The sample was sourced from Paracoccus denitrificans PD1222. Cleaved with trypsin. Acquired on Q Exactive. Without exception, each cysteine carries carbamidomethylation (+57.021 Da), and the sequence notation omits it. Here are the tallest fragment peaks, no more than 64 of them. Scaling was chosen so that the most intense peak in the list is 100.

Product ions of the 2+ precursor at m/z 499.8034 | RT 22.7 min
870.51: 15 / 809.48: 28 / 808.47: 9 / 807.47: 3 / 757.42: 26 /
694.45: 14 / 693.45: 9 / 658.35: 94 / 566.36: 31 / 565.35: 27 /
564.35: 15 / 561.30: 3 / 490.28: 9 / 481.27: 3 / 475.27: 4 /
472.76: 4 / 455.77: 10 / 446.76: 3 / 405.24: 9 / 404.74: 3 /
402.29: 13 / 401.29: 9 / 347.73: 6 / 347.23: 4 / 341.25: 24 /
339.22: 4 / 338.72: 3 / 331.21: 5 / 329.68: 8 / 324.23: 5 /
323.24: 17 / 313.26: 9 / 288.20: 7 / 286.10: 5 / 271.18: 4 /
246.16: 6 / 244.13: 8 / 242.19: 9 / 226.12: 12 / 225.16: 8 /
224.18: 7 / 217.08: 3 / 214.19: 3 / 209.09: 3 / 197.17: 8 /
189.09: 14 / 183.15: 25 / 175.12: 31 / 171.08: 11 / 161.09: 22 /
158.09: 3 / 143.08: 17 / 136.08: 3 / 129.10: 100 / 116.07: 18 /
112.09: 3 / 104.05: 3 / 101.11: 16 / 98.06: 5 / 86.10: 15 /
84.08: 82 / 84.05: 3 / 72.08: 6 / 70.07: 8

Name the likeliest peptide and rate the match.
  KLVPTEVGR [almost certain, 99%]

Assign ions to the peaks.
* 175.12 = y1
* 331.21 = y3
* 561.30 = y5
* 658.35 = y6
* 329.68 = y6^2+
* 757.42 = y7
* 870.51 = y8
* 242.19 = b2
* 341.25 = b3
* 158.09 = y1-NH3
* 224.18 = b2-H2O
* 225.16 = b2-NH3
* 323.24 = b3-H2O
* 324.23 = b3-NH3
* 101.11 = a1
* 214.19 = a2
* 313.26 = a3
* 70.07 = immonium P
* 72.08 = immonium V
* 84.05 = immonium E-H2O
* 84.08 = immonium K-NH3
* 86.10 = immonium L/I
* 112.09 = immonium R-NH3

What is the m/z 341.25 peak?
It is b3 at m/z 341.25: the first 3 residues (KLV), charge 1+.

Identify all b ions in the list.
b2 and b3.

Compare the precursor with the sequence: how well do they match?
The calculated value is m/z 499.8033, and the resulting error is +0.2 ppm.